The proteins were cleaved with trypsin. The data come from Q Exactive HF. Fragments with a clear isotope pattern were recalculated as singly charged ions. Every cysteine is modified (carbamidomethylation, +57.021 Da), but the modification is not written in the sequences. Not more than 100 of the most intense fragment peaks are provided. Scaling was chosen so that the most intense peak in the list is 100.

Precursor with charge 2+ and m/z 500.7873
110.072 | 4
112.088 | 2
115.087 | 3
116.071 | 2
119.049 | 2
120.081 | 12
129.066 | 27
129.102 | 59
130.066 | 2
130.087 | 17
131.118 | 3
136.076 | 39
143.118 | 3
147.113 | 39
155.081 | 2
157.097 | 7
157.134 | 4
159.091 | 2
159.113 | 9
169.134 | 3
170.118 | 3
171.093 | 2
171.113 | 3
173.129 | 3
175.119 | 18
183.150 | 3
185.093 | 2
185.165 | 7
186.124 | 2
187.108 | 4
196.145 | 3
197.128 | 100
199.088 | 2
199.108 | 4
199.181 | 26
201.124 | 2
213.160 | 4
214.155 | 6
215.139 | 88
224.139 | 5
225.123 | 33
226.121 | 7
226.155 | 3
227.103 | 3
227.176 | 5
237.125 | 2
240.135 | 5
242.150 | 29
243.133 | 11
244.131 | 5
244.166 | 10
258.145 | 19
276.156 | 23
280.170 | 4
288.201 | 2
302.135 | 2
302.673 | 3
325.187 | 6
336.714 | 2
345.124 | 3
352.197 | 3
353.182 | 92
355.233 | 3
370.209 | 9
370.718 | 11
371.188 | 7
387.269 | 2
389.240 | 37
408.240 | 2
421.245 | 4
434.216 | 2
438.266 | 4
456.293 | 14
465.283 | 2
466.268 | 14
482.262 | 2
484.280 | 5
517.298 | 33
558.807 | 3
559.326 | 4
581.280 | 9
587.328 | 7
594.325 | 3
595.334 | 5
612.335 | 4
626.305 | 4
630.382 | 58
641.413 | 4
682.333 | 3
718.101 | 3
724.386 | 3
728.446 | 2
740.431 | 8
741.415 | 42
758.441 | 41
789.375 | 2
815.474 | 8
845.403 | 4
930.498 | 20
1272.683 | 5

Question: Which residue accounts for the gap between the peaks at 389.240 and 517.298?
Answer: Here the gap is 128.058, a match for glutamine (Q) with its residue mass of 128.059.

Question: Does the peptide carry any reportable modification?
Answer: Negative.

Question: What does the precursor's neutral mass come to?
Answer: 999.560 Da, the result of (m/z minus 1.00728) times 2.

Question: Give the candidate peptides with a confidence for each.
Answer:
1. EIQLQLEK | 99%

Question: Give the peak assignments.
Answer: 147.113 y1+, 276.156 y2+, 389.240 y3+, 517.298 y4+, 630.382 y5+, 758.441 y6+, 243.133 b2+, 371.188 b3+, 484.280 b4+, 612.335 b5+, 129.102 y1-H2O+, 130.087 y1-NH3+, 258.145 y2-H2O+, 740.431 y6-H2O+, 741.415 y6-NH3+, 370.718 y6-H2O++, 225.123 b2-H2O+, 353.182 b3-H2O+, 466.268 b4-H2O+, 594.325 b5-H2O+, 215.139 a2+, 214.155 int. IQ-CO, 242.150 int. IQ, 355.233 int. IQL, 370.209 int. QLQ